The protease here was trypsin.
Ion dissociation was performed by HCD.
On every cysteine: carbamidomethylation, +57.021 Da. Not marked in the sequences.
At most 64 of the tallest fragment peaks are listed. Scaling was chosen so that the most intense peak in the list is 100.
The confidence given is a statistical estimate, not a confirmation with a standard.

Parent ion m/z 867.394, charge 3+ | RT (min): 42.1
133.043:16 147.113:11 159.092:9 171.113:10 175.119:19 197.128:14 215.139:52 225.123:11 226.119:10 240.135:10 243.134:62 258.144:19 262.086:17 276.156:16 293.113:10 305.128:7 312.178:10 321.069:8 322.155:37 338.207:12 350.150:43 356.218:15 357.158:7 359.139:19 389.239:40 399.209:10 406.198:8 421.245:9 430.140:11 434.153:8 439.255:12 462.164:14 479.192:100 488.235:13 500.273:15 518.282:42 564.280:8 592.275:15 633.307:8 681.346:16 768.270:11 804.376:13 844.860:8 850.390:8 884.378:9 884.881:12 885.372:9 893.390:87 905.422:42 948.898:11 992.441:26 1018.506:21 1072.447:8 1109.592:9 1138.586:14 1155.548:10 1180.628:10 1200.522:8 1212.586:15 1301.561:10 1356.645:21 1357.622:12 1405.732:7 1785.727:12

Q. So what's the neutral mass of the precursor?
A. Neutral mass = 3 × (m/z − 1.00728) = 2599.160 Da.

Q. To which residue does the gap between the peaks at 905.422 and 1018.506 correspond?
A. Peak-to-peak difference 113.084; matches leucine or isoleucine (L/I), residue mass 113.084.

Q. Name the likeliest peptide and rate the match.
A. ELLTCPTPGCDGSGHITGNYASHR
Chance of being right: 99%
Lower-ranked matches: nothing close

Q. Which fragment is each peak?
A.
mz,ion
175.119,y1
312.178,y2
399.209,y3
633.307,y5
804.376,y7
905.422,y8
1018.506,y9
1212.586,y11
1356.645,y13
844.860,y16²⁺
893.390,y17²⁺
992.441,y19²⁺
1072.447,y20²⁺
243.134,b2
356.218,b3
1301.561,b12
884.378,y17-H2O²⁺
884.881,y17-NH3²⁺
225.123,b2-H2O
338.207,b3-H2O
439.255,b4-H2O
215.139,a2
262.086,int TC
359.139,int TCP
430.140,int PGCD
133.043,imm. C(cam)

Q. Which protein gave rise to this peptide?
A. Myelin transcription factor 1 (MYT1, Q01538), residues 796 to 819.